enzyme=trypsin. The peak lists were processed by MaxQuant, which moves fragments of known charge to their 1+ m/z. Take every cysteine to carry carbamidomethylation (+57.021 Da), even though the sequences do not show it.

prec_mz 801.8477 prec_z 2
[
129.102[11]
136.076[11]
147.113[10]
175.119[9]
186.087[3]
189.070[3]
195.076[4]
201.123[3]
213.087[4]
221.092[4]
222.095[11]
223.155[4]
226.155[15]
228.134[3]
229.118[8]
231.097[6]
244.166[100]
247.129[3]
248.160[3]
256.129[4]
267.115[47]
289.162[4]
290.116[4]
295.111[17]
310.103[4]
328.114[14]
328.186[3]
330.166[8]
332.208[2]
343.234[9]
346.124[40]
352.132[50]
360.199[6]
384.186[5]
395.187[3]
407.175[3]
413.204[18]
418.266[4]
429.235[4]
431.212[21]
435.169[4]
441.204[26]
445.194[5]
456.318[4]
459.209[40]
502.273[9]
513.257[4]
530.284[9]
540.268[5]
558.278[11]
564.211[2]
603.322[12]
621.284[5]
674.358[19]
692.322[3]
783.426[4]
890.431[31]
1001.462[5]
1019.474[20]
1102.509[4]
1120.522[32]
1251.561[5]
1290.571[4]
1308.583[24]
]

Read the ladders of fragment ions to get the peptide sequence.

Precursor m/z = 801.8477, charge = 2+, neutral mass = 1601.681 Da.

Start at 19.018 (water plus a proton) and follow the y series from the C-terminus:
y1 175.119: +156.101 = R
y2 289.162: +114.043 = N
y3 360.199: +71.037 = A
y5 502.273: +142.074 = maybe A + A
y6 603.322: +101.049 = T
y7 674.358: +71.036 = A
y9 890.431: +216.073 = a gap (could be D + T, or E + S, in either order)
y10 1019.474: +129.043 = E
y11 1120.522: +101.048 = T
y12 1251.561: +131.039 = M
y13 1308.583: +57.022 = G
Subtracting the last y ion from MH+: 294.11 = a gap (could be F + M(+15.99), or M + Y, in either order)

The b ladder begins at 1.007 (a proton) and is read from the N-terminus:
b2 295.111: +294.104 = a gap (could be F + M(+15.99), or M + Y, in either order)
b3 352.132: +57.021 = G

Combined: (294.104 Da)GMTE(216.073 Da)AT(142.074 Da)ANR. These steps give only the mass of each gap.

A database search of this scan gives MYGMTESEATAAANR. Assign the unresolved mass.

- MY: calculated 294.104, observed 294.104
- SE: calculated 216.075, observed 216.073
- AA: calculated 142.074, observed 142.074
Total: 1601.681 Da calculated, 1601.681 Da from the precursor.

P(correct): 99%
Identified fragments: 175.119 [y1], 289.162 [y2], 360.199 [y3], 502.273 [y5], 603.322 [y6], 674.358 [y7], 890.431 [y9], 1019.474 [y10], 1120.522 [y11], 1251.561 [y12], 1308.583 [y13], 295.111 [b2], 352.132 [b3], 1001.462 [y10-H2O], 1102.509 [y11-H2O], 1290.571 [y13-H2O], 267.115 [a2], 186.087 [internal-AN], 189.070 [internal-GM], 213.087 [internal-TE-H2O], 221.092 [internal-YG], 231.097 [internal-TE], 290.116 [internal-GMT], 328.114 [internal-ESE-H2O], 346.124 [internal-ESE], 136.076 [imm(Y)]